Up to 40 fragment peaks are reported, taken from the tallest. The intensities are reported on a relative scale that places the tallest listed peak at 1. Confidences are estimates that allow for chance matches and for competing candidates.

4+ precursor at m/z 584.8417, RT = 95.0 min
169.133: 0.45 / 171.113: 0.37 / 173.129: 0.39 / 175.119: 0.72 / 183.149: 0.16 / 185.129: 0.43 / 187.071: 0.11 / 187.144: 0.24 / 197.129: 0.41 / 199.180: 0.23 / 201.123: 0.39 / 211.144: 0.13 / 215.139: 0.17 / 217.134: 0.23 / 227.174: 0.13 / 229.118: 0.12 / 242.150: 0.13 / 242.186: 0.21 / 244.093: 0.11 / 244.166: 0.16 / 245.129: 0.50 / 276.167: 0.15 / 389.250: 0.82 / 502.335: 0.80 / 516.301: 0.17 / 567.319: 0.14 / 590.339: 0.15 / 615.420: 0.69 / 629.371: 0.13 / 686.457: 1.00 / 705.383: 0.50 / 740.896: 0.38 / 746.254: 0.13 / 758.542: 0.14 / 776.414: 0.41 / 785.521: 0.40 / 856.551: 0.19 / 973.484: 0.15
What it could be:
1) LKTPGRPTGLMAGEAAVALLLTR - 90%
Modifications: none | Error: -1.4 ppm | Matched intensity: 70% | Bonds covered: 10 of 22 | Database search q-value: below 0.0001 | Organism: Myxococcus xanthus
Fragment matches:
169.133: 0.45 [?] / 171.113: 0.37 [GL internal] / 173.129: 0.39 [?] / 175.119: 0.72 [y1] / 183.149: 0.16 [?] / 185.129: 0.43 [AL internal] / 187.071: 0.11 [GE internal] / 187.144: 0.24 [LT-CO internal] / 197.129: 0.41 [LT-H2O internal] / 199.180: 0.23 [LL-CO internal] / 201.123: 0.39 [?] / 211.144: 0.13 [?] / 215.139: 0.17 [LT internal] / 217.134: 0.23 [?] / 227.174: 0.13 [LL internal] / 229.118: 0.12 [?] / 242.150: 0.13 [AAV internal] / 242.186: 0.21 [b2] / 244.093: 0.11 [?] / 244.166: 0.16 [?] / 245.129: 0.50 [?] / 276.167: 0.15 [y2] / 389.250: 0.82 [y3] / 502.335: 0.80 [y4] / 516.301: 0.17 [?] / 567.319: 0.14 [?] / 590.339: 0.15 [?] / 615.420: 0.69 [y5] / 629.371: 0.13 [?] / 686.457: 1.00 [y6] / 705.383: 0.50 [b14++] / 740.896: 0.38 [b15++] / 746.254: 0.13 [?] / 758.542: 0.14 [?] / 776.414: 0.41 [b16++] / 785.521: 0.40 [y7] / 856.551: 0.19 [y8] / 973.484: 0.15 [?]

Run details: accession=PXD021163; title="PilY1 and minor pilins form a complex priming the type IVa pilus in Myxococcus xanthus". Species of origin: Myxococcus xanthus DK 1622. Sample conditions: strain: DK1622 derivative. The proteins underwent trypsin digestion. Instrument used: Q Exactive.